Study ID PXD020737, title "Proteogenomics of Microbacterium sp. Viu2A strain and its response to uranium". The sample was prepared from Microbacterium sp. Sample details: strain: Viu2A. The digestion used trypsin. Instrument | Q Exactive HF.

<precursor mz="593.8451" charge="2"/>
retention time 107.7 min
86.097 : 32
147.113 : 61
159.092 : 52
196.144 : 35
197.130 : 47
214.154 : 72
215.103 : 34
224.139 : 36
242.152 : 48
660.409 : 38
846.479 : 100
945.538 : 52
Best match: QLVDALTWLK [probable, 90%]
Modifications: none
Elemental formula: C56H91N13O15
Calculated monoisotopic mass: 1185.6758 Da
Protein: Glutamate--tRNA ligase (gltX, A0A4Y4B246)
Residues: 69-78
Precursor neutral mass: 1185.676 Da
Order not fixed by the main ion series: Q1-L2, D4-A5, L6-L9
Interpreted peaks:
- 846.479: y7
- 214.154: a2
- 147.113: y1
- 945.538: y8
- 159.092: immonium W
- 242.152: b2
- 660.409: y5
- 224.139: b2-H2O
- 215.103: int. VD
- 86.097: immonium L/I